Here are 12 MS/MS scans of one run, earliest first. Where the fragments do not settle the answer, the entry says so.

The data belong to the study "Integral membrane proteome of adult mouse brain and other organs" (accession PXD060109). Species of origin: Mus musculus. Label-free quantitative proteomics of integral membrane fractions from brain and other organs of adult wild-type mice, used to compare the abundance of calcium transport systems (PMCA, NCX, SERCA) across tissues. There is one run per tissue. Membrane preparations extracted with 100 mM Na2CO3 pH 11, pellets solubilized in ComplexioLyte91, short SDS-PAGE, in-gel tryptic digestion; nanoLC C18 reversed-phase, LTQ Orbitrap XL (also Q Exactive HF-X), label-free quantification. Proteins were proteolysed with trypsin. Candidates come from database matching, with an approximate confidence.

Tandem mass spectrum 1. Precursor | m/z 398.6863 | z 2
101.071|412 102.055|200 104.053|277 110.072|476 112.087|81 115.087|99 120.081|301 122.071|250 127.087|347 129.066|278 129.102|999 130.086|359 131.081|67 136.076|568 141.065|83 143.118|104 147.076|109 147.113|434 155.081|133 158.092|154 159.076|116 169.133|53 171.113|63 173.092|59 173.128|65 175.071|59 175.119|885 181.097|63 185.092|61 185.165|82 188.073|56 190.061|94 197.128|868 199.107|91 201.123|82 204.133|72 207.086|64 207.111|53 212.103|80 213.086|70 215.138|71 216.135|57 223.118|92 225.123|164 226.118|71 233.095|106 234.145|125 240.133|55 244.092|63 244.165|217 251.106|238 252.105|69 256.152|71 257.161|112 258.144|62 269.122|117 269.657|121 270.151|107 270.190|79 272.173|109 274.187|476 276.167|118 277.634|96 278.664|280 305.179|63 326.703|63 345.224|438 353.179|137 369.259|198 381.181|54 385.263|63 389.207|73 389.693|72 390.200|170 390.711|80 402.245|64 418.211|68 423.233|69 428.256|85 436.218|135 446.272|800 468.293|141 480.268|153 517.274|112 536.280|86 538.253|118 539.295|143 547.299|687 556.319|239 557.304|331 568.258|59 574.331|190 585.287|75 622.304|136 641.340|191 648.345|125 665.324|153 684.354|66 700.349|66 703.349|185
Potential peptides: {"SSGFC(pam)PK": "uncertain"}
Annotation:
  129.10 y1-H2O
  147.11 y1
  130.09 y1-NH3
  120.08 imm. F
  244.17 y2
  622.30 y5
  147.08 a2
  418.21 y3
  175.07 b2

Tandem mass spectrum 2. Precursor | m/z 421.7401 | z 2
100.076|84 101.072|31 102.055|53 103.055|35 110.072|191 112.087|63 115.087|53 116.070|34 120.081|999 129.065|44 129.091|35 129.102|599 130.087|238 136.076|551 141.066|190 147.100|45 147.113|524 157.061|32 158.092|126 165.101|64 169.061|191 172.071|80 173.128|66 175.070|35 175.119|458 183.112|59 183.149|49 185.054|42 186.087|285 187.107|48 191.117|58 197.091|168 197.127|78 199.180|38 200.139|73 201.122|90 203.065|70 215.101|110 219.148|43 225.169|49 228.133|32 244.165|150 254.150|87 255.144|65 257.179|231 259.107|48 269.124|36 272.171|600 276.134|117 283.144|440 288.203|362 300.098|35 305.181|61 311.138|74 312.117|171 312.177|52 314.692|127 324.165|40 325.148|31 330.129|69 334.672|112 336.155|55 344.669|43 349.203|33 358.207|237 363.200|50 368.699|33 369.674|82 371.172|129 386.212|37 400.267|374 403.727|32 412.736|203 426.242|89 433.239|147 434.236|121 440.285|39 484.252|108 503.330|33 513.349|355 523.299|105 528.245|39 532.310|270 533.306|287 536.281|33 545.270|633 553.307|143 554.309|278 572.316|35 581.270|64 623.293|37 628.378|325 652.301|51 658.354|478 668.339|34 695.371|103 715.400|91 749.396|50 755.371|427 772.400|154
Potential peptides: {"(fo)-VSDLKPR": "probable"}
Annotation:
  272.17 y2
  175.12 y1
  400.27 y3
  513.35 y4
  628.38 y5
  358.21 y6 2+
  257.18 y4 2+
  412.74 prec-H2O 2+
  312.12 b3-H2O
  197.09 b2-H2O
  314.69 y5 2+
  158.09 y1-NH3
  215.10 b2
  100.08 a1
  330.13 b3
  255.14 y2-NH3
  112.09 imm. R-NH3
  187.11 a2
  349.20 y6-H2O 2+

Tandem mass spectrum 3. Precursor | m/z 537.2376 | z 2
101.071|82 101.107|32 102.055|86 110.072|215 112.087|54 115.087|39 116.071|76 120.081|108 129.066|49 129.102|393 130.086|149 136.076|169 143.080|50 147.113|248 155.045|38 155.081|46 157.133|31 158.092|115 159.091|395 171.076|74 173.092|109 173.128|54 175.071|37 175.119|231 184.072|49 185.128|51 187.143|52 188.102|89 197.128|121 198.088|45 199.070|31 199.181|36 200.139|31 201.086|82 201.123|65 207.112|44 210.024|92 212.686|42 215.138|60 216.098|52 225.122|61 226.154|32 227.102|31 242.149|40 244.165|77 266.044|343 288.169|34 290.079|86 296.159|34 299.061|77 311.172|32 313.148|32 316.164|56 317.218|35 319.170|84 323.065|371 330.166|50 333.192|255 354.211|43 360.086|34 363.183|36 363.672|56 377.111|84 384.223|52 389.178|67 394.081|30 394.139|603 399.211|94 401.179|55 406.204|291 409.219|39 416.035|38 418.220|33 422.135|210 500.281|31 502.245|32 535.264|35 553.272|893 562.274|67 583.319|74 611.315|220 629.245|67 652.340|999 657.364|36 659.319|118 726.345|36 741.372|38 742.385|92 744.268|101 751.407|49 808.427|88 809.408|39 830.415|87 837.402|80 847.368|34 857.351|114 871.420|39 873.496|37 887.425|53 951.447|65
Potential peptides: {"NC(triox)GVVFSSGR": "probable"}
Annotation:
  652.34 y6
  553.27 y5
  394.14 a4
  323.07 b3
  266.04 b2
  406.20 y4
  175.12 y1
  422.14 b4
  158.09 y1-NH3
  120.08 imm. F
  808.43 y8
  319.17 y3
  389.18 y4-NH3
  112.09 imm. R-NH3
  751.41 y7
  535.26 y5-H2O

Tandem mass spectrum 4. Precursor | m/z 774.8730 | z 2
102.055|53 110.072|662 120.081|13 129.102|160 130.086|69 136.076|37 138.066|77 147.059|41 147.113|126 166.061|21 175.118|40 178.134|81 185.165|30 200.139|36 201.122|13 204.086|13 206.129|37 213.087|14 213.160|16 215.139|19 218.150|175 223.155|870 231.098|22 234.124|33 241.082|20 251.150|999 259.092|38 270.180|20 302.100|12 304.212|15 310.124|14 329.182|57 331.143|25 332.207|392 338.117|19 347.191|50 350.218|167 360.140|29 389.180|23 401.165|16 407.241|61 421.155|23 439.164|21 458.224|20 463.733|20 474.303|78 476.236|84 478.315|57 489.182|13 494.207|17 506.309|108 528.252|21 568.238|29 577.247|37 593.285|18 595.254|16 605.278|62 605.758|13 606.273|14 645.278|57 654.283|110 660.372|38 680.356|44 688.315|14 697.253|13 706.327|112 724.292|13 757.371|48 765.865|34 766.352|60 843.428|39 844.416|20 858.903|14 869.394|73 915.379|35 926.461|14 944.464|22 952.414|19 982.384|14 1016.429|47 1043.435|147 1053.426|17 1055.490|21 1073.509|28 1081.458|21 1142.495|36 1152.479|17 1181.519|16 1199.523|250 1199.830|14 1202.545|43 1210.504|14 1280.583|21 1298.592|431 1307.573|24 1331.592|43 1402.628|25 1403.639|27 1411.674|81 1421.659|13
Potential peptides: {"HLVGVC(pam)YTEEEAK": "probable"}
Annotation:
  251.15 b2
  223.16 a2
  110.07 imm. H
  1298.59 y11
  332.21 b3-H2O
  1199.52 y10
  218.15 y2
  350.22 b3
  129.10 y1-H2O
  1043.44 y8
  147.11 y1
  706.33 y6
  506.31 b5
  476.24 y4
  1411.67 y12
  869.39 y7
  130.09 y1-NH3
  605.28 y5
  407.24 b4
  766.35 prec-NH3 2+
  478.32 a5
  329.18 y3-H2O
  102.06 imm. E
  347.19 y3
  680.36 b6
  1202.55 b10
  1331.59 b11
  259.09 EE internal
  136.08 imm. Y
  1142.50 y9
  200.14 y2-H2O
  765.87 prec-H2O 2+
  185.17 LV-CO internal
  360.14 TEE internal
  1073.51 b9
  1403.64 b12 isotope
  331.14 GVC(pam) internal
  1402.63 b12
  421.16 C(pam)YT-H2O internal
  231.10 TE internal
  944.46 b8
  1055.49 b9-H2O
  1280.58 y11-H2O
  528.25 b9-H2O 2+
  439.16 C(pam)YT internal
  463.73 b8-H2O 2+
  241.08 EE-H2O internal
  270.18 LVG internal
  458.22 y4-H2O
  338.12 C(pam)Y internal
  494.21 GVC(pam)Y internal
  1181.52 y10-H2O
  213.16 LV internal
  688.32 y6-H2O
  310.12 C(pam)Y-CO internal
  213.09 TE-H2O internal
  926.46 b8-H2O
  489.18 TEEE internal
  201.12 y2-NH3

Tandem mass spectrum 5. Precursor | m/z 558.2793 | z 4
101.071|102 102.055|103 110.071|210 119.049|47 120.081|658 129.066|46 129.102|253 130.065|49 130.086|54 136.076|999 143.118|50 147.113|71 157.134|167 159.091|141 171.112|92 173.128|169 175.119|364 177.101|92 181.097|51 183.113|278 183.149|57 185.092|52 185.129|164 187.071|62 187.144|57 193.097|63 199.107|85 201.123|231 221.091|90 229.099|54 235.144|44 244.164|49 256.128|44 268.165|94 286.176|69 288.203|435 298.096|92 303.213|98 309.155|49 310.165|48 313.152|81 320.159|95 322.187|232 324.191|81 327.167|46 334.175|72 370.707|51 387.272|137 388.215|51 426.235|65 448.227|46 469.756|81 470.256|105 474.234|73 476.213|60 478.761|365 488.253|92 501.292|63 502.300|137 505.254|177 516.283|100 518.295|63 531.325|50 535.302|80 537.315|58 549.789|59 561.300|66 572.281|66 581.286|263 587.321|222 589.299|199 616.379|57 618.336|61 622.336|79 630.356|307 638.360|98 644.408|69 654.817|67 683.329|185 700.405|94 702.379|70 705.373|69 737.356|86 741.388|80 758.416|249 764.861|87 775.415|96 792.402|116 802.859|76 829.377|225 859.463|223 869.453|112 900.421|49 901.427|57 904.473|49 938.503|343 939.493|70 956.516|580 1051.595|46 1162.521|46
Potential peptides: no reliable match

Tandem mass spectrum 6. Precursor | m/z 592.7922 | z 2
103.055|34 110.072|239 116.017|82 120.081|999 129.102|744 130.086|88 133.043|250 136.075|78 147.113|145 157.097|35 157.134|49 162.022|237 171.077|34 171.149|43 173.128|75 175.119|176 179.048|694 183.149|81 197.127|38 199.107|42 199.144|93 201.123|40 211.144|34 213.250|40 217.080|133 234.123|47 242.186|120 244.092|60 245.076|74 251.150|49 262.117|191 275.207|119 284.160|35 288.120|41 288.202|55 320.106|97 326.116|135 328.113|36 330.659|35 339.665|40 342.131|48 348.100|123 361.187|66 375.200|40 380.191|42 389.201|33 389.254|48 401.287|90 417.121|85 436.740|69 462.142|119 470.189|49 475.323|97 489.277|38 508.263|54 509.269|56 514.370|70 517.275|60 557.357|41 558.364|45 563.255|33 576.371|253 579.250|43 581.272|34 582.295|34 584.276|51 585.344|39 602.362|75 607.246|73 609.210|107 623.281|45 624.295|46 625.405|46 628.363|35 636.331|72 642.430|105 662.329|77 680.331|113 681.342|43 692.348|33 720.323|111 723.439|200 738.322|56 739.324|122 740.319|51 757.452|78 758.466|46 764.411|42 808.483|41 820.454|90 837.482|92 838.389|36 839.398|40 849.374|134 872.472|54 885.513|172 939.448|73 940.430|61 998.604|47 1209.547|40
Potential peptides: {"C(pyrocam)GFNFTSLKK": "favoured"}
Annotation:
  120.08 imm. F
  129.10 y1-H2O
  576.37 y5
  723.44 y6
  147.11 y1
  348.10 b3
  462.14 b4
  275.21 y2
  609.21 b5
  320.11 a3
  475.32 y4
  837.48 y7
  820.45 y7-NH3
  130.09 y1-NH3
  116.02 a1
  584.28 prec-NH3 2+
  558.36 y5-H2O

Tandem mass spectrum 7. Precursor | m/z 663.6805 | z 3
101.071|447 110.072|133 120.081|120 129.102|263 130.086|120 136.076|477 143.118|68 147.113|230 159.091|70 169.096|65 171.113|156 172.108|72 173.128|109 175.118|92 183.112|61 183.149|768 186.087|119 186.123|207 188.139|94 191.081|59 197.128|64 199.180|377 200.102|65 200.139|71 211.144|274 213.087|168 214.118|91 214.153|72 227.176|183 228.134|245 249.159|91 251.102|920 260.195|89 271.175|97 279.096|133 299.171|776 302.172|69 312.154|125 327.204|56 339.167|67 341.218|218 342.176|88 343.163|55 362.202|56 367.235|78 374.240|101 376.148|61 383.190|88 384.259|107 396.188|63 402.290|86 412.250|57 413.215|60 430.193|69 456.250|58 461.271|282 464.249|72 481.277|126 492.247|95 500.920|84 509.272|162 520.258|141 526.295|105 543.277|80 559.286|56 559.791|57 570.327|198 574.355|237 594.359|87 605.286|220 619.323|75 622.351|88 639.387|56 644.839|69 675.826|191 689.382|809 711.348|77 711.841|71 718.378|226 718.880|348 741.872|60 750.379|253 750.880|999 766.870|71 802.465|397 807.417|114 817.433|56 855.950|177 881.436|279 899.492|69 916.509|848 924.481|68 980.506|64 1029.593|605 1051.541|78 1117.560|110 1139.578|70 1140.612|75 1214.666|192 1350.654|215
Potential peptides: {"ILNVQAPDSGIYIC(pam)HFK": "favoured"}
Annotation:
  136.08 imm. Y
  101.07 imm. Q
  199.18 a2
  881.44 y6
  129.10 y1-H2O
  147.11 y1
  718.38 y5
  605.29 y4
  341.22 b3
  1350.65 y11
  675.83 y11 2+
  227.18 b2
  110.07 imm. H
  130.09 y1-NH3
  120.08 imm. F
  622.35 b6-NH3
  1051.54 y8
  711.35 y12 2+
  766.87 y13-NH3 2+
  639.39 b6

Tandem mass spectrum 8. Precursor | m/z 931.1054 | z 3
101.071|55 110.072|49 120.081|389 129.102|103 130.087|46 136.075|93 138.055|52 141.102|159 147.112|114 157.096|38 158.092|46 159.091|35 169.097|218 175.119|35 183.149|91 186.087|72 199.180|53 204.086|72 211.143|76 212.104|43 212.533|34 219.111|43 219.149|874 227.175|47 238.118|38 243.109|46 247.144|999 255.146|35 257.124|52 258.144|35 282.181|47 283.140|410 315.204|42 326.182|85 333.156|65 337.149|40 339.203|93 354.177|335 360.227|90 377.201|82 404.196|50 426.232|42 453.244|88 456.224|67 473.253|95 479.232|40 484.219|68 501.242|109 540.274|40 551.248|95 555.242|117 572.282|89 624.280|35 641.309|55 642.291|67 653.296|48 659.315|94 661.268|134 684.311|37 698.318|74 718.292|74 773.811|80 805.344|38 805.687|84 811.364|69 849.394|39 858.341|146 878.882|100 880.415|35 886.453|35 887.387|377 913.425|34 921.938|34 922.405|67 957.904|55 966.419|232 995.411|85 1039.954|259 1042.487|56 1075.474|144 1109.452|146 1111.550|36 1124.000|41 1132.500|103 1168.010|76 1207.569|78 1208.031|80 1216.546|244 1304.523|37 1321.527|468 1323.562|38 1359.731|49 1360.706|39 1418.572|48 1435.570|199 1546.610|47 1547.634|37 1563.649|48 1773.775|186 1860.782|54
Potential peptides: {"FVLPANAFASPLQNPDNHC(cam)FC(pam)TEK": "probable"}
Annotation:
  247.14 b2
  219.15 a2
  1321.53 y10
  283.14 PAN internal
  120.08 imm. F
  887.39 y14 2+
  354.18 PANA internal
  1039.95 y17 2+
  1216.55 y21 2+
  966.42 y16 2+
  169.10 PA internal
  1435.57 y11
  1773.78 y14
  141.10 PA-CO internal
  858.34 y6
  1109.45 y8
  1075.47 y18 2+
  661.27 y10 2+
  147.11 y1
  501.24 PANAF internal
  129.10 y1-H2O
  1132.50 y19 2+
  878.88 y14-NH3 2+
  551.25 y4
  339.20 PLQ internal
  183.15 LP-CO internal
  360.23 b3
  572.28 PANAFA internal
  453.24 PLQN internal
  995.41 y7
  377.20 y3
  773.81 y12-NH3 2+
  1168.01 y20 2+
  211.14 LP internal
  718.29 y11 2+
  698.32 y5
  186.09 AN internal
  811.36 y21 3+
  922.41 y15-NH3 2+
  333.16 NAF internal
  101.07 imm. Q
  957.90 y16-NH3 2+
  1860.78 y15
  257.12 ANA internal
  110.07 imm. H
  1563.65 y12
  1546.61 y12-NH3
  282.18 LPA internal
  158.09 AN-CO internal
  130.09 y1-NH3
  243.11 QN internal
  212.10 NP internal
  219.11 AF internal
  426.23 SPLQ internal
  1124.00 y19-NH3 2+
  1304.52 y10-NH3
  258.14 y2-H2O

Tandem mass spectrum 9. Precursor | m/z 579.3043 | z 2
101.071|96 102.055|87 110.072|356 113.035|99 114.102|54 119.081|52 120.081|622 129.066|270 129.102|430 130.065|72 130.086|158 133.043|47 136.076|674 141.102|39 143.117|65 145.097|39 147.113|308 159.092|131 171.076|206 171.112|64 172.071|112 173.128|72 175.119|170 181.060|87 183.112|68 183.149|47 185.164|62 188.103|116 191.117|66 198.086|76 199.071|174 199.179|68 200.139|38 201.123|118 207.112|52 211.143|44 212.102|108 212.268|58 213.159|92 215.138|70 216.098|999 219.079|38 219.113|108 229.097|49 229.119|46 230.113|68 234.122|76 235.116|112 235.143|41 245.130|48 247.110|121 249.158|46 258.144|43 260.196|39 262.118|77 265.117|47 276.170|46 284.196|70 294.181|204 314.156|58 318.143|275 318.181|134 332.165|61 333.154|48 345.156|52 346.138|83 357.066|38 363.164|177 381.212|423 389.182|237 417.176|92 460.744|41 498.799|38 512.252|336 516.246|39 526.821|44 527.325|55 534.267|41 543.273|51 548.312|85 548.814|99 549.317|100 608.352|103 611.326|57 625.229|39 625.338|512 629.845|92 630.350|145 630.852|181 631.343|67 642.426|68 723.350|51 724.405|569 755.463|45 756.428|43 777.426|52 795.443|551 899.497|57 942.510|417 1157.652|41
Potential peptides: {"TNFAVLMSFK": "secure"}
Annotation:
  216.10 b2
  120.08 imm. F
  724.41 y6
  795.44 y7
  625.34 y5
  129.10 y1-H2O
  381.21 y3
  942.51 y8
  512.25 y4
  147.11 y1
  294.18 y2
  363.16 b3
  199.07 b2-NH3
  130.09 y1-NH3
  318.18 FAV internal
  188.10 a2
  219.11 FA internal
  213.16 VL internal
  417.18 b4-NH3
  346.14 b3-NH3
  262.12 NF internal
  198.09 b2-H2O
  234.12 NF-CO internal
  284.20 AVL internal
  191.12 FA-CO internal
  143.12 AV-CO internal
  171.11 AV internal
  185.16 VL-CO internal
  332.17 LMS internal
  314.16 LMS-H2O internal
  777.43 y7-H2O
  345.16 b3-H2O
  245.13 LM internal
  333.15 NFA internal
  276.17 y2-H2O
  516.25 b5-NH3
  219.08 MS internal

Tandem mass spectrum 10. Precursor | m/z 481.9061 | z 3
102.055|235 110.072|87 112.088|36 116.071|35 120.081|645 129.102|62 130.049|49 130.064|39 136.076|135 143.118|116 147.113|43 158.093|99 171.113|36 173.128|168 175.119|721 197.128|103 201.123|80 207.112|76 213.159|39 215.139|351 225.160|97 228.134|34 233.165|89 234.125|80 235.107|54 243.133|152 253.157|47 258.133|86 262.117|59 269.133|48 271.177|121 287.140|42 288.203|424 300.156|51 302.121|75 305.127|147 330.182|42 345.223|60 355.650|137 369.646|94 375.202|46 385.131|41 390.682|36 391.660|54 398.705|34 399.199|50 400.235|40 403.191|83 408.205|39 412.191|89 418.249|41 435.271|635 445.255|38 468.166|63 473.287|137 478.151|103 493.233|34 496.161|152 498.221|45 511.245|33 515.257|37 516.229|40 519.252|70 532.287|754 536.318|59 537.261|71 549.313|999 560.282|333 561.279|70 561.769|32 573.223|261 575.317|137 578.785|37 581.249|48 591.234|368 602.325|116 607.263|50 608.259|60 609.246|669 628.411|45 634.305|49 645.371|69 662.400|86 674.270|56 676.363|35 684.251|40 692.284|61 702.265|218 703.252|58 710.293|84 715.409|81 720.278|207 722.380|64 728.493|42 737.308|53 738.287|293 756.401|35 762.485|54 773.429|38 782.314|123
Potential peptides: {"LEGLTDEINFLR plus an aluminium ion in place of three protons (+23.958 Da), site not determined": "probable"}
Annotation:
  549.31 y4
  532.29 y4-NH3
  175.12 y1
  120.08 imm. F
  435.27 y3
  288.20 y2
  215.14 a2
  102.06 imm. E
  496.16 DE(al)IN internal
  243.13 b2
  782.31 b7
  271.18 y2-NH3
  143.12 GL-CO internal
  158.09 y1-NH3
  662.40 y5
  234.13 NF-CO internal
  645.37 y5-NH3
  262.12 NF internal
  300.16 b3
  399.20 y6-H2O 2+
  375.20 INF internal
  418.25 y3-NH3
  408.21 y6 2+
  171.11 GL internal
  112.09 imm. R-NH3
  228.13 IN internal

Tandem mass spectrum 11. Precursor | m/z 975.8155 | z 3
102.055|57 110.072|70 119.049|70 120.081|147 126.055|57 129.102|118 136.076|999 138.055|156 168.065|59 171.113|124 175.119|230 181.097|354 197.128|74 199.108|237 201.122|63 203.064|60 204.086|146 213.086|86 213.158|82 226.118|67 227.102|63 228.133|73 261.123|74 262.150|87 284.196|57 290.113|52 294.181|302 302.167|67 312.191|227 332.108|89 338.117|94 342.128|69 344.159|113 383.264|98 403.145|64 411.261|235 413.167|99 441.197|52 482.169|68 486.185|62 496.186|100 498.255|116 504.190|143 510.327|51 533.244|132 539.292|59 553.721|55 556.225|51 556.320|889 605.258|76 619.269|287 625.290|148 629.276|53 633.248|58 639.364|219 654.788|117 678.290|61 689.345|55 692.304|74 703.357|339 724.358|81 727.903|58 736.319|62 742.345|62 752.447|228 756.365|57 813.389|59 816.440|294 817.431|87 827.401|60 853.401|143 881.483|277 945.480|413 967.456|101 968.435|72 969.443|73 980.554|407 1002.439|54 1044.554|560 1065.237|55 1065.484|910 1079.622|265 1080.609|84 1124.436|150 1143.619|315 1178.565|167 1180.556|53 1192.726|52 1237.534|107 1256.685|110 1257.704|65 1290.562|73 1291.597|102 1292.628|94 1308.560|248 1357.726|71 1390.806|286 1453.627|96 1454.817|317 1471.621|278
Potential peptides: {"YC(cam)GTPVGC(pam)TNIAYPTLVVELM(ox)PNGLR": "favoured"}
Annotation:
  136.08 imm. Y
  556.32 y5
  1044.55 y9
  945.48 y8
  980.55 y9-CH4SO
  703.36 y6
  1454.82 y13
  1143.62 y10
  294.18 PTL-H2O internal
  816.44 y7
  1390.81 y13-CH4SO
  1471.62 b13
  881.48 y8-CH4SO
  1079.62 y10-CH4SO
  1308.56 b12
  411.26 PTLV internal
  175.12 y1
  312.19 PTL internal
  1124.44 b10
  1256.69 y11
  1237.53 b11
  1453.63 b13-H2O
  1290.56 b12-H2O
  1357.73 y12
  482.17 b4
  678.29 b6
  539.29 y5-NH3
  727.90 y13 2+
  102.06 imm. E
  510.33 PTLVV internal

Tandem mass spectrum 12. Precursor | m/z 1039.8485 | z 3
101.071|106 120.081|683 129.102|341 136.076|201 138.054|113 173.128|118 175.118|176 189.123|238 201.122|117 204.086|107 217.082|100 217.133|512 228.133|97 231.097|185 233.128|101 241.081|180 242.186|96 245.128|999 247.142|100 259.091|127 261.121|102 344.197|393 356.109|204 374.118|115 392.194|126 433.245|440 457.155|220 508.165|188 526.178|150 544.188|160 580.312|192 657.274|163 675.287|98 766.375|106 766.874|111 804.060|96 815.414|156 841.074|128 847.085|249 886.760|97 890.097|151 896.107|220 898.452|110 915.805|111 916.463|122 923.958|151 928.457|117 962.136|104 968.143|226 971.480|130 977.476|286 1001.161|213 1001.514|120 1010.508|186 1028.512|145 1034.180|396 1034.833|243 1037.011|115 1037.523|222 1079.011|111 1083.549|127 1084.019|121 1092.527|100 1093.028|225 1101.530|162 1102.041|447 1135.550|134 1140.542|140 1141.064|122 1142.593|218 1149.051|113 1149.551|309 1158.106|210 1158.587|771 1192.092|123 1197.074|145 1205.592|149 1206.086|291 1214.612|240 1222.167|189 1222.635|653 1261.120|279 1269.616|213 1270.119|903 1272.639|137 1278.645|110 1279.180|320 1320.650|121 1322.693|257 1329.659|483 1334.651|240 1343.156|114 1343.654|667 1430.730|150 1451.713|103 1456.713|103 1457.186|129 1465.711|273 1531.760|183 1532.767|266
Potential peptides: {"EEDTSLKLENLSLNPYEGLLLQFPFVA with a calcium ion in place of two protons (+37.947 Da) (unlocalised)": "uncertain"}
Annotation:
  120.08 imm. F
  433.25 y4
  1034.18 prec-NH3 3+
  344.20 PFV internal
  1206.09 b21 2+ isotope
  1261.12 b22-NH3 2+
  1532.77 y13 isotope
  1334.65 b23-NH3 2+
  189.12 y2
  457.16 b4-H2O
  1269.62 b22 2+
  356.11 b3-H2O
  136.08 imm. Y
  580.31 y5
  231.10 a2
  1531.76 y13
  241.08 b2-H2O
  657.27 b6-H2O
  544.19 b5-H2O
  923.96 b16 2+
  1205.59 b21 2+
  1197.07 b21-NH3 2+
  1140.54 b20-NH3 2+
  1272.64 b11
  259.09 b2
  392.19 FPF internal
  916.46 b8
  374.12 b3
  1343.16 b23 2+
  1149.05 b20 2+
  898.45 b8-H2O
  101.07 imm. Q
  1456.71 b25-NH3 2+
  675.29 b6